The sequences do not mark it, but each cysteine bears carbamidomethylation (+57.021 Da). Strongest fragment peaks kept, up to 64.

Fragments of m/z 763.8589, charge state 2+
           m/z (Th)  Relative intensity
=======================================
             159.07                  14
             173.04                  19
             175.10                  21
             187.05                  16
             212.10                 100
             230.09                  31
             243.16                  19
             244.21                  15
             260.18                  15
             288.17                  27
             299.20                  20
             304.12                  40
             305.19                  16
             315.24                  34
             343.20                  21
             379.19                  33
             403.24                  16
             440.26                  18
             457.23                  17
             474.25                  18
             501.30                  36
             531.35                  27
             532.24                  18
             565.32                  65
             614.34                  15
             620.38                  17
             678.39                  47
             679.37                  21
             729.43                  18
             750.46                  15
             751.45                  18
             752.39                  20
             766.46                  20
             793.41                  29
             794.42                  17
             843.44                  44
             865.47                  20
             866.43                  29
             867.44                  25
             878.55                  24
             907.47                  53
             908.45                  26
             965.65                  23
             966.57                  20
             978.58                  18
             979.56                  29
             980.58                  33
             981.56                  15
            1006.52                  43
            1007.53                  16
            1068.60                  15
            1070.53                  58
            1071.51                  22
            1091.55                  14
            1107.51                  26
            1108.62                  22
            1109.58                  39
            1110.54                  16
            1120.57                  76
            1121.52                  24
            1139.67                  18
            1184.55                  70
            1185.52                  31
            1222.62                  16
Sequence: ASALNYNDIWGM(+15.99)R - 99%
Formula: C66H99N19O21S
Error: +3.2 ppm
Explained intensity: 44%
Cleavages seen: 9 of 12
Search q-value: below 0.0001
Protein: Alcohol dehydrogenase zinc-binding domain protein (Nmar_1622, A9A640)
Location: 40-52
Species: Nitrosopumilus maritimus
Order taken from the database: A1-A3, G11-M12
What each peak is: {"y1": 175.10, "b3-H2O": 212.10, "b3": 230.09, "y2-H2O": 304.12, "a4": 315.24, "b4": 343.20, "y3": 379.19, "b5-NH3": 440.26, "b5": 457.23, "y4": 565.32, "b6": 620.38, "y5": 678.39, "y5 M+1": 679.37, "y6": 793.41, "y6 M+1": 794.42, "y7": 907.47, "y7 M+1": 908.45, "y8": 1070.53, "y8 M+1": 1071.51, "y9": 1184.55, "y9 M+1": 1185.52}

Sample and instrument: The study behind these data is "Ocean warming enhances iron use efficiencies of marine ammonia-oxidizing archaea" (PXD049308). Sample: Nitrosopumilus maritimus SCM1. Proteolysis was carried out with trypsin. The experiment used Orbitrap Fusion as its mass spectrometer. Fragment tolerance: 0.5 m/z.